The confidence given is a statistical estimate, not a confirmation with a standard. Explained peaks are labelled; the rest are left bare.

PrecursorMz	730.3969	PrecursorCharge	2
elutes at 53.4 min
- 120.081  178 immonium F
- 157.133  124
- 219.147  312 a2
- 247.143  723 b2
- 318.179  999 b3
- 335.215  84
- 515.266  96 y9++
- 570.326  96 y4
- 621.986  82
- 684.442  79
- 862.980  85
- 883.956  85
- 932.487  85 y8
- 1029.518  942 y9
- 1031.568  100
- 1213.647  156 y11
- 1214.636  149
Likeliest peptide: FVAIPSTSSLFYK
How sure: 90%
Calculated mass: 1458.7759 Da; Precursor mass error: +2.3 ppm; Explained intensity: 82%; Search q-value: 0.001; Observed mass: 1458.779 Da

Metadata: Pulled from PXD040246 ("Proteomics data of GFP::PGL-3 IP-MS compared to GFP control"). Taxonomy: Caenorhabditis elegans. Embryo extracts incubated with GFP-Trap beads, washed, boiled in SDS buffer, SDS-PAGE and in-gel digestion; nanoLC (C18, 73-min gradient) on Orbitrap Exploris 480 with FAIMS Pro (CV -45/-65), DDA, label-free quantification. Proteins were digested with trypsin. Note that the data were acquired on Orbitrap Exploris 480 with HCD fragmentation.